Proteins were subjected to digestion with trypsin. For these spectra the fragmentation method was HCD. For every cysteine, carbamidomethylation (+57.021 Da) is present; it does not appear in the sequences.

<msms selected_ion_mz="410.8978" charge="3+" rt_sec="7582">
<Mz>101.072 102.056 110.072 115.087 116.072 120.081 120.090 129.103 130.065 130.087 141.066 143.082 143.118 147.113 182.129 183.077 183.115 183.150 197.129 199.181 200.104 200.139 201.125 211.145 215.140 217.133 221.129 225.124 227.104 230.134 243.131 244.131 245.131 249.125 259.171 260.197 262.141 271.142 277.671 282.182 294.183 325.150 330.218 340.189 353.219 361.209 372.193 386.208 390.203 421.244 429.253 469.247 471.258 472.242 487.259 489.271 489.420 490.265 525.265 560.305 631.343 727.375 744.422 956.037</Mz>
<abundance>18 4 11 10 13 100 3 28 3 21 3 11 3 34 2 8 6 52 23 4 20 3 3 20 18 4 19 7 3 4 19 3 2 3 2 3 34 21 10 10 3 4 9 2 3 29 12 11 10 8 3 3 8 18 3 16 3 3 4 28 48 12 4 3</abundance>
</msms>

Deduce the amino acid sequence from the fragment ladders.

The precursor ion (m/z 410.8978, charge 3+) has a neutral mass of 1229.672 Da.

y series, read from the C-terminus, beginning at water plus a proton (19.018):
y1 147.113: +128.095 = K
y2 262.141: +115.028 = D
y3 361.209: +99.068 = V
y4 489.271: +128.062 = Q
y5 560.305: +71.034 = A
y6 631.343: +71.038 = A
y7 744.422: +113.079 = L/I
Subtract the last y ion from the whole peptide (MH+): 486.26 = an unread stretch

From a start of one proton (1.007), the b ions read from the N-terminal end:
b2 243.131: +242.124 = a gap (could be E + L/I, or K + N, in either order)
b3 390.203: +147.072 = F
b4 487.259: +97.056 = P

Sequence with mass gaps: <gap 242.124>FPLAAQVDK. L = Leu or Ile.

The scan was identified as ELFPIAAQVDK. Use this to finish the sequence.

242.124 Da is EL, whose residues add up to 242.127.
The whole peptide comes to 1229.666 Da, against 1229.672 measured.

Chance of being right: 99%
Explained peaks: {"101.07": "Q immonium", "102.06": "a1", "115.09": "internal-AA-CO", "120.08": "F immonium", "129.10": "y1-H2O", "130.09": "y1-NH3", "143.08": "internal-AA", "147.11": "y1", "183.15": "internal-PI-CO", "200.10": "internal-AQ", "211.15": "internal-PI", "215.14": "a2", "217.13": "internal-FP-CO", "225.12": "b2-H2O", "243.13": "b2", "244.13": "y2-H2O", "245.13": "internal-FP", "262.14": "y2", "271.14": "internal-AAQ", "282.18": "internal-PIA", "353.22": "internal-PIAA", "361.21": "y3", "372.19": "b3-H2O", "390.20": "b3", "421.24": "y8(2+)", "429.25": "internal-FPIA", "469.25": "b4-H2O", "471.26": "y4-H2O", "472.24": "y4-NH3", "487.26": "b4", "489.27": "y4", "560.31": "y5", "631.34": "y6", "744.42": "y7"}